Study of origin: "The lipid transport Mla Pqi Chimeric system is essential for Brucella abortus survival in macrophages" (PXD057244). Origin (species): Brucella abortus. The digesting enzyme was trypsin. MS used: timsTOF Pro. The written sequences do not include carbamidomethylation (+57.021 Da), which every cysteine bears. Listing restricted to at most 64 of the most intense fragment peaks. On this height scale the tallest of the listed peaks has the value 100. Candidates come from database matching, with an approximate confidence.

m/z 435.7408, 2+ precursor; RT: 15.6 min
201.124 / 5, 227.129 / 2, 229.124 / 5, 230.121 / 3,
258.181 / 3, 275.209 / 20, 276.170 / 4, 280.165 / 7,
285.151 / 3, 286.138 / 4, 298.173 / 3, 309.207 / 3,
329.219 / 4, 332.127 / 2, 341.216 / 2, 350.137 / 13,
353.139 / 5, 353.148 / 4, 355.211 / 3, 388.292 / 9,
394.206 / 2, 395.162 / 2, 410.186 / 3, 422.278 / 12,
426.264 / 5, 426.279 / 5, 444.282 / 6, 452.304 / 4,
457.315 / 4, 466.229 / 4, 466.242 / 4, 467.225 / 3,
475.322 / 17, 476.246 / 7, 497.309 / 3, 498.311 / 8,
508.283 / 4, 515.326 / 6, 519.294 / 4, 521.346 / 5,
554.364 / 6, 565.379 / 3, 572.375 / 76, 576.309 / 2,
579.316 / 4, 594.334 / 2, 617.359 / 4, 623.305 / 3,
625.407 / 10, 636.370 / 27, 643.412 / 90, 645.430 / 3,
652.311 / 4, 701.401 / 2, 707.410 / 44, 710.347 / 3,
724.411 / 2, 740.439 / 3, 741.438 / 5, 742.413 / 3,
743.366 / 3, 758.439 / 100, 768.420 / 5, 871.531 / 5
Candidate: YADVFKK 99%
PTMs: none
Chemical formula: C42H63N9O11
Precursor mass error: +2.7 ppm
Share of listed intensity explained: 20%
Bond coverage: 5 of 6
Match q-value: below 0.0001
Species: Brucella abortus
Observed mass: 869.467 Da
Stretches of unproven order: none
Fragment assignments: 258.181: y2-17, 275.209: y2, 332.127: b3-18, 350.137: b3, 422.278: y3, 521.346: y4, 636.370: y5, 707.410: y6
Looks chimeric with: LDAPSLKK, 2+, precursor 436.27. Ions: 388.292: y3, 572.375: y5, 643.412: y6, 758.439: y7